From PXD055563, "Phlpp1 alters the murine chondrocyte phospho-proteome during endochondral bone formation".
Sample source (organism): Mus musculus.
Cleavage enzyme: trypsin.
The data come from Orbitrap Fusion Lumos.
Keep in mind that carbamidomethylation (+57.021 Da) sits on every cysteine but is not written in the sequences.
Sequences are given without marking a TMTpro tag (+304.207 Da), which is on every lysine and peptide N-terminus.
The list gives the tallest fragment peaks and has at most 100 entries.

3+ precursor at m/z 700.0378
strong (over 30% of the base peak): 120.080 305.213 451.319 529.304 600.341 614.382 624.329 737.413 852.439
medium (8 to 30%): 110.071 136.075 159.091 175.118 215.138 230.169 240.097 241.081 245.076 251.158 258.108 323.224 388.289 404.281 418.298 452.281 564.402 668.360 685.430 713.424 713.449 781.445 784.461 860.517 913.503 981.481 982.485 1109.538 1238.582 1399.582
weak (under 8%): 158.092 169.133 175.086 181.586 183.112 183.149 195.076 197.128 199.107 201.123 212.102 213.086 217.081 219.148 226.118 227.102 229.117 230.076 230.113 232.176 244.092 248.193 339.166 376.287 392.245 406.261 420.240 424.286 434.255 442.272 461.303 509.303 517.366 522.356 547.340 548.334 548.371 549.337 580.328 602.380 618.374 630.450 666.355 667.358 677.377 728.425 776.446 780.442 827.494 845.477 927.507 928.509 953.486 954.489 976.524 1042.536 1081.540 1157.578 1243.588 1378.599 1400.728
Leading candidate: FGDLDEQEFVYK
Posterior probability: 99%
Modifications: only the fixed ones
Formula: C85[13C]14H146N16[15N]4O29
Calculated mass: 2097.0916 Da
Precursor mass error: +0.0 ppm
Share of listed intensity explained: 55%
Residues whose order the peaks leave open: none
What each peak is:
852.44: b5
614.38: y2
624.33: b3
451.32: y1
737.41: b4
120.08: imm(F)
305.21: tag ion
1238.58: b8
136.08: imm(Y)
713.45: y3
452.28: b1
245.08: internal-DE
240.10: internal-EQ-H2O
981.48: b6
258.11: internal-EQ
1109.54: b7
860.52: y4
229.12: internal-DL
509.30: b2
217.08: internal-DE-CO
1081.54: a7
201.12: internal-DL-CO
954.49: a6 13C
230.11: internal-EQ-CO
424.29: a1
953.49: a6